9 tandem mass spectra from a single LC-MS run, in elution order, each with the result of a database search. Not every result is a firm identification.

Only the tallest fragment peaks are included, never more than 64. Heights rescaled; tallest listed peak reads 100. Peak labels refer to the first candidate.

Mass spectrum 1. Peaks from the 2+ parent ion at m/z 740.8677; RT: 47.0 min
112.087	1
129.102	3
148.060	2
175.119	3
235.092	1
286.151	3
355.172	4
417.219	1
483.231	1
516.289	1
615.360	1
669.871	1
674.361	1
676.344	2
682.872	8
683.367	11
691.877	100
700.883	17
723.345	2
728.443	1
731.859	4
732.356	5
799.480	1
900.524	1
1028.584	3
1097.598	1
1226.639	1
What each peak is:
112.087,immonium R-NH3
175.119,y1
286.151,b2
355.172,b3-H3PO4
417.219,y3
483.231,b8++
516.289,y4
615.360,y5
691.877,precursor-H3PO4++
728.443,y6
731.859,precursor-H2O++
732.356,precursor-NH3++
799.480,y7
900.524,y8
1028.584,y9
1097.598,y10-H3PO4
1226.639,y11-H3PO4
Proposed peptide: RES(+79.97)QTALVVNQR - 0.98
Modifications: phosphorylation on S3
Calculated monoisotopic mass: 1479.7195 Da
Backbone bonds with an ion: 9 of 11
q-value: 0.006

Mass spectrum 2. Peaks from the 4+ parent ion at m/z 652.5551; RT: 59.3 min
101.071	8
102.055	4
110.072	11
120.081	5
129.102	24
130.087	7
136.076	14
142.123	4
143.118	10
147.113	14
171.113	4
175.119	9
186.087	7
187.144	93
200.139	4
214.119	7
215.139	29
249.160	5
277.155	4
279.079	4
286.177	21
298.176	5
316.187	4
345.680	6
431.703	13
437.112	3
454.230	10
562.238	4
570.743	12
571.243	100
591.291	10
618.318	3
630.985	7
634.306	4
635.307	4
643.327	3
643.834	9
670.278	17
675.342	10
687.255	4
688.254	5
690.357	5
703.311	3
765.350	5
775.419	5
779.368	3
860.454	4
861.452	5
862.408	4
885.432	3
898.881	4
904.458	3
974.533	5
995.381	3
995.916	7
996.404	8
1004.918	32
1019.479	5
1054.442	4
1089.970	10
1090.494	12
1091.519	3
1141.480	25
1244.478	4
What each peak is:
110.072,immonium H
129.102,y1-H2O
130.087,y1-NH3
143.118,int AV-CO
147.113,y1
171.113,int AV
187.144,a2
200.139,y2-H2O
215.139,b2
286.177,int TIA
298.176,b3-H2O
316.187,b3
345.680,y6++
431.703,y8++
670.278,y19+++
690.357,y6
703.311,y20+++
862.408,y8
898.881,y17++
995.381,y9-H2O
995.916,y19-H2O++
996.404,y19-NH3++
1004.918,y19++
1054.442,y20++
1089.970,y21++
1244.478,y12
Proposed peptide: TITIAVPDKATHDGSSC(+47.98)GDDRNSAK - 0.40

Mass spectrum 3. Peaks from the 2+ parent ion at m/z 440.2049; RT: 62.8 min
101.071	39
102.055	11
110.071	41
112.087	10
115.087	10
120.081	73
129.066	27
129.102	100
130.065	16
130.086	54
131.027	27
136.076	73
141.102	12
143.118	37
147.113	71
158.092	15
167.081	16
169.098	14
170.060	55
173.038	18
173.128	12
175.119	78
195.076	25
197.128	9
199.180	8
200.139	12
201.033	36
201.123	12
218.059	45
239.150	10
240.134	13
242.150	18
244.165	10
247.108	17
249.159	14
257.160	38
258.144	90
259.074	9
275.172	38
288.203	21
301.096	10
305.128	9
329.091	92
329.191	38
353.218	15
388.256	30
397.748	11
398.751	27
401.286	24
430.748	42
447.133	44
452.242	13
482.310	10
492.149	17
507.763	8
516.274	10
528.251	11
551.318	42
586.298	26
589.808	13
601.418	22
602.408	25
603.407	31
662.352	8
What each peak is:
101.071,immonium Q
129.102,y1-H2O
130.086,y1-NH3
136.076,immonium Y
147.113,y1
218.059,b2
257.160,y2-H2O
258.144,y2-NH3
275.172,y2
301.096,a3
329.091,b3
388.256,y3
492.149,b4
551.318,y4
662.352,y5
Proposed peptide: C(+57.02)GQ(-17.03)YIQK - 0.75

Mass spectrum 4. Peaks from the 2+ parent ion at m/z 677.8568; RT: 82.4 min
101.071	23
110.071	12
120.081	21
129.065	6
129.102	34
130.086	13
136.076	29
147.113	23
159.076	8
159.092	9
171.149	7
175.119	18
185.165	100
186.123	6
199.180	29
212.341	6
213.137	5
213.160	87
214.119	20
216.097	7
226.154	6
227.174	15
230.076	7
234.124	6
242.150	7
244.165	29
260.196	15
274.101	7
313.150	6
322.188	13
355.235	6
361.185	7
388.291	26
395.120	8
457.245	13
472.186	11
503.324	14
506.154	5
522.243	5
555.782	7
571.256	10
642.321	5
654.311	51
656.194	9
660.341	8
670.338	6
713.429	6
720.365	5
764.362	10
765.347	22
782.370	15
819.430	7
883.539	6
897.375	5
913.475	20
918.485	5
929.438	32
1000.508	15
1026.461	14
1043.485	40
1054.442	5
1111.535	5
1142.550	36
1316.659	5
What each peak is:
101.071,immonium Q
120.081,immonium F
129.102,y1-H2O
130.086,y1-NH3
147.113,y1
185.165,a2
186.123,int VN-CO
213.160,b2
214.119,int VN
260.196,y2
361.185,int VNF
388.291,y3
395.120,int C(+47.98)DK
522.243,y8++
654.311,y5
764.362,y6-H2O
765.347,y6-NH3
782.370,y6
929.438,y7
1026.461,y8-NH3
1043.485,y8
1142.550,y9
Proposed peptide: LVVNFQC(+47.98)DKLK - 0.90
Modifications: trioxidation on C7
Calculated monoisotopic mass: 1353.6962 Da
Backbone bonds with an ion: 8 of 10
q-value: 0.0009

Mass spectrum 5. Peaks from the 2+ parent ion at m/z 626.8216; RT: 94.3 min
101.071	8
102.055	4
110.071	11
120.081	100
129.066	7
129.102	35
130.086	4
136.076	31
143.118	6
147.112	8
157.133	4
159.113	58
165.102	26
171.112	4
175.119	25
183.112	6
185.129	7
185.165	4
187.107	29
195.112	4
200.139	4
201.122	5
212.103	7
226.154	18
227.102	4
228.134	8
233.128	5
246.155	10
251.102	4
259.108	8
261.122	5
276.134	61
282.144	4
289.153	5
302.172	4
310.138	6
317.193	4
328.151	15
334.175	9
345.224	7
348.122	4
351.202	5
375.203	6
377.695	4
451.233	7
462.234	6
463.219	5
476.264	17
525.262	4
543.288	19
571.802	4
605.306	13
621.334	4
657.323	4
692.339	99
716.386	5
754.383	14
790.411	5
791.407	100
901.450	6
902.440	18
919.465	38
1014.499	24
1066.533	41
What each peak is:
101.071,immonium Q
120.081,immonium F
143.118,int VA-CO
159.113,a2
171.112,int VA
175.119,y1
187.107,b2
200.139,int QV-CO
228.134,int QV
246.155,y2
276.134,int FQ
334.175,b3
345.224,y3
348.122,int SQ(+0.98)M
375.203,int VFQ
451.233,y8-H2O++
462.234,b4
476.264,y4
525.262,y9-NH3++
543.288,b5-H2O
605.306,y5
692.339,y6
791.407,y7
901.450,y8-H2O
902.440,y8-NH3
919.465,y8
1066.533,y9
Proposed peptide: SVFQVSQ(+0.98)MVAR - 0.99
Modifications: deamidation on Q7
Calculated monoisotopic mass: 1251.6282 Da
Backbone bonds with an ion: 9 of 10
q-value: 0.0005

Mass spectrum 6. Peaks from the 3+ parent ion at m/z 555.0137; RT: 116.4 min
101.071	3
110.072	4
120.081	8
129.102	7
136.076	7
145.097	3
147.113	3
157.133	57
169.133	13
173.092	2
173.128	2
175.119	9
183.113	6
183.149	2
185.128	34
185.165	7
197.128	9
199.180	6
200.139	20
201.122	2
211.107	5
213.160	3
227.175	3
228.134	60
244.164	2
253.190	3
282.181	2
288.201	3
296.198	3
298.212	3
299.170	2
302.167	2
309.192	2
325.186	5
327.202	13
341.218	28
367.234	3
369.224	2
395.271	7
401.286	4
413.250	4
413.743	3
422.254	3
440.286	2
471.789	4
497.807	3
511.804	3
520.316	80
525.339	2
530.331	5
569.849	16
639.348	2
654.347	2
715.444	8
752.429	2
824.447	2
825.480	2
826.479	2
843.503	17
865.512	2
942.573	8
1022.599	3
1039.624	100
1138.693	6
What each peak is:
101.071,immonium Q
157.133,a2
169.133,int VP-CO
175.119,y1
185.128,b2
185.165,int LV-CO
197.128,int VP
199.180,int LL-CO
200.139,int LN-CO
213.160,int LV
227.175,int LL
228.134,int LN
288.201,y2
296.198,int VPV
298.212,b3
325.186,int PVQ
327.202,int NLV
341.218,int LLN
401.286,y3
413.250,y6-H2O++
413.743,y6-NH3++
422.254,y6++
440.286,int LNLV
471.789,y7++
511.804,y8-NH3++
520.316,y8++
525.339,b5
530.331,y4
569.849,y9++
639.348,int PVQK(+57.02)E
715.444,y5
752.429,int PVQK(+57.02)EL
826.479,y6-NH3
843.503,y6
942.573,y7
1022.599,y8-NH3
1039.624,y8
1138.693,y9
Proposed peptide: ALLNLVPVQK(+57.02)ELLR - 0.75

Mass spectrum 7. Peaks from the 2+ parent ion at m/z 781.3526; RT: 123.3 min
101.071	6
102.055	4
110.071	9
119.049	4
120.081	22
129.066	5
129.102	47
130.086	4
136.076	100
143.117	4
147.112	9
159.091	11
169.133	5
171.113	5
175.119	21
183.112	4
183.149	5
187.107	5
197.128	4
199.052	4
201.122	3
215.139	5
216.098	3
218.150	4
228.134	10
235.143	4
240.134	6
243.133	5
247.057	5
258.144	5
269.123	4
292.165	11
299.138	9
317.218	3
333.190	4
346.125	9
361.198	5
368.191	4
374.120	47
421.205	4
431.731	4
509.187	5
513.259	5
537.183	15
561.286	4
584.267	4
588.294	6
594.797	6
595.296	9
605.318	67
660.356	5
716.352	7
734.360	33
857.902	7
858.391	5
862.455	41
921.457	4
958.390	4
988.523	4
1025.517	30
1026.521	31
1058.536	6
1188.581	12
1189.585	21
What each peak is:
102.055,immonium E
120.081,immonium F
136.076,immonium Y
159.091,immonium W
175.119,y1
240.134,int KE-H2O
247.057,a2
258.144,int KE
292.165,int YK
346.125,a3
361.198,y2
374.120,b3
421.205,int YKE
431.731,y6++
509.187,a4
513.259,y7++
537.183,b4
584.267,int YYKE
588.294,y4-NH3
594.797,y8++
605.318,y4
716.352,y5-H2O
734.360,y5
862.455,y6
1025.517,y7
1026.521,y7 iso1
1188.581,y8
Proposed peptide: C(+39.99)MVYYKEPFWR - 0.75

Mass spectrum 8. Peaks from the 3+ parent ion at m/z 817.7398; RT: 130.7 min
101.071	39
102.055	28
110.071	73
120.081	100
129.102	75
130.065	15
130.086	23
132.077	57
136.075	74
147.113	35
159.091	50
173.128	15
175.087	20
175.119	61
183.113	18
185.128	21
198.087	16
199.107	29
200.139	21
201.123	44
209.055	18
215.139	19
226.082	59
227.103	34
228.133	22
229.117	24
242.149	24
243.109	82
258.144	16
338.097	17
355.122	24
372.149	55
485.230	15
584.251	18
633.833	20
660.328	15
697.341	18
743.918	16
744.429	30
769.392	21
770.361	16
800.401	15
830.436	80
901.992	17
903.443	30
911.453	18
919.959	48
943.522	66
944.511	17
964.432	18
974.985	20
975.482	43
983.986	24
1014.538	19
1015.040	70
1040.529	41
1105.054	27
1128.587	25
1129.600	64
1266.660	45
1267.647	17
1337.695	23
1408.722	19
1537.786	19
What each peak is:
101.071,immonium Q
102.055,immonium E
110.071,immonium H
159.091,immonium W
175.119,y1
200.139,int NL-CO
201.123,int VE-CO
226.082,b2-NH3
228.133,int NL
229.117,int VE
242.149,int LQ
243.109,b2
355.122,b3-NH3
372.149,b3
485.230,b4
633.833,y10++
660.328,y5
769.392,y13++
830.436,y7
911.453,y15-NH3++
919.959,y15++
943.522,y8
974.985,y16-H2O++
975.482,y16-NH3++
983.986,y16++
1040.529,y17++
1105.054,y18++
1129.600,y9
1266.660,y10
1337.695,y11
1408.722,y12
1537.786,y13
Proposed peptide: NQELQW(+15.99)VEAAHWIGLEENLR - 0.75

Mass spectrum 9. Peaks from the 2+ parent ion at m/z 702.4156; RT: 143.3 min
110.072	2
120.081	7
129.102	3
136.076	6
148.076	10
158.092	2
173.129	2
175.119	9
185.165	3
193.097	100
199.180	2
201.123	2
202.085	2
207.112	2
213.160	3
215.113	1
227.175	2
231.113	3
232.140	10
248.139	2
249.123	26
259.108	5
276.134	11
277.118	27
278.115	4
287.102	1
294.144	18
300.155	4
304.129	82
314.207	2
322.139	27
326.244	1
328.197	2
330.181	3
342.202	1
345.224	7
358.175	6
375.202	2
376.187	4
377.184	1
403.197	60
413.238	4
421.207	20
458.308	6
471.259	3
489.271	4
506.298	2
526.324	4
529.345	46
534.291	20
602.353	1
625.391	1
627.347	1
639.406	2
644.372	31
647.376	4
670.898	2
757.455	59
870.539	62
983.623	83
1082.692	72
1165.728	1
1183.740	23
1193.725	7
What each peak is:
136.076,immonium Y
158.092,y1-NH3
173.129,int TV-CO
175.119,y1
185.165,int VL-CO
193.097,a1
199.180,int LL-CO
201.123,int TV
213.160,int VL
215.113,y2-NH3
227.175,int LL
232.140,y2
294.144,a2
300.155,int LDA
304.129,b2-H2O
314.207,int TVL
322.139,b2
326.244,int VLL
328.197,y3-NH3
342.202,int LLD
345.224,y3
403.197,b3-H2O
413.238,int LLDA
421.207,b3
458.308,y4
506.298,a4
529.345,y5
534.291,b4
627.347,y6-NH3
644.372,y6
647.376,b5
757.455,y7
870.539,y8
983.623,y9
1082.692,y10
1165.728,y11-H2O
1183.740,y11
Proposed peptide: (+57.02)-YTVLLLDALLGR - 0.85
Modifications: carbamidomethylation on the N-terminus
Calculated monoisotopic mass: 1402.8184 Da
Backbone bonds with an ion: 11 of 11
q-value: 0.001

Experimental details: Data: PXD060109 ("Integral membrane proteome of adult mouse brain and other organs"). Source species: Mus musculus. The proteins had been digested by trypsin.